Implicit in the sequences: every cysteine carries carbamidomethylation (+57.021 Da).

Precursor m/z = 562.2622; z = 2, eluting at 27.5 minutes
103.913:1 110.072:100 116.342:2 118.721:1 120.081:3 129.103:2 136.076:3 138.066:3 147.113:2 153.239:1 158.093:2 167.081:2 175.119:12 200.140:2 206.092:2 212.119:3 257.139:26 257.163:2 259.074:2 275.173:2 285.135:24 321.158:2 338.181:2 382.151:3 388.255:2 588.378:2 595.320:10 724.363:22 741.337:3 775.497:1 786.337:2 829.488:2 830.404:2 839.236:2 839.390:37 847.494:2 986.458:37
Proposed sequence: HFDEGTVYR (99%)
Calculated mass: 1122.5094 Da | Cleavages seen: 6 of 8 | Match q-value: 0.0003 | Protein's organism: Bacillus amyloliquefaciens | Observed mass: 1122.510 Da | Residues whose order the peaks leave open: G5-V7
Ion assignments:
110.072	Imm-H
839.390	y7
986.458	y8
257.139	a2
285.135	b2
724.363	y6
175.119	y1
595.320	y5
136.076	Imm-Y
382.151	b3-H2O
120.081	Imm-F
158.093	y1-NH3
321.158	y2-NH3
786.337	b7
338.181	y2

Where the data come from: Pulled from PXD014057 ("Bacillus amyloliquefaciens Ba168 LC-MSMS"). Organism: Bacillus amyloliquefaciens. Sample details: strain: Ba168 (CGMCC 6462); material: culture supernatant proteins; medium: inorganic nitrogen medium (glucose, ammonium sulfate); time: 72 h; extract: ammonium sulfate precipitate, tryptic digest. Enzyme used for proteolysis: trypsin. Tandem mass spectra were obtained on Q Exactive.